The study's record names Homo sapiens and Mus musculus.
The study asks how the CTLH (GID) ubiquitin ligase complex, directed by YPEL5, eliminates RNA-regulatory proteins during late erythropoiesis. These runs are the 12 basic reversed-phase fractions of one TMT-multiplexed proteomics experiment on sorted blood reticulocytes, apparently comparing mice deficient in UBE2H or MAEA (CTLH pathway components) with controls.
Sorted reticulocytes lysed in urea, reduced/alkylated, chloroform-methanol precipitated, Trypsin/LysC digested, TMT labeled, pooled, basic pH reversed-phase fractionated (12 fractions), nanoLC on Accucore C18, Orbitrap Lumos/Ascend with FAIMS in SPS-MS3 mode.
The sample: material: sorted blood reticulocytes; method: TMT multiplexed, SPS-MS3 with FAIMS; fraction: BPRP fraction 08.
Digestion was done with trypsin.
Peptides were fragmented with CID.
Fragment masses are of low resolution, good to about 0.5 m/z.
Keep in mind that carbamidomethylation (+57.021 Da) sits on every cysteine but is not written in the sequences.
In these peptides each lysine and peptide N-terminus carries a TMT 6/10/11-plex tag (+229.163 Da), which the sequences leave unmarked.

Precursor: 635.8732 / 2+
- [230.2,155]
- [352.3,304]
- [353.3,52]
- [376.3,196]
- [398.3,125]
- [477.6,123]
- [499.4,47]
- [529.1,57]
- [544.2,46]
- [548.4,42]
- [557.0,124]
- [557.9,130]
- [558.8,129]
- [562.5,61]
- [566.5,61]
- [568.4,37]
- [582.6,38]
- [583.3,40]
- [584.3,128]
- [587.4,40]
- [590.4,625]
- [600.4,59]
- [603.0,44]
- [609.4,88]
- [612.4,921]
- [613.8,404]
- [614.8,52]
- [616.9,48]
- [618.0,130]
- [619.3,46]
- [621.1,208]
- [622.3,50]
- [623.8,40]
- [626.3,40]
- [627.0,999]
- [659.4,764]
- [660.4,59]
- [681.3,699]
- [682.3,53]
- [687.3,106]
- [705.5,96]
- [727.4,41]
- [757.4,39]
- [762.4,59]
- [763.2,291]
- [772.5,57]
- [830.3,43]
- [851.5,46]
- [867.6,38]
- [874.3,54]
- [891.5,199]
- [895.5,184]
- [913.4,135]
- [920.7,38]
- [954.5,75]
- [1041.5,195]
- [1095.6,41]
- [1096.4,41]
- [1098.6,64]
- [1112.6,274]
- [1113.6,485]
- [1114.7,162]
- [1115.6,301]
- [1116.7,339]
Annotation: none made
First choice: none found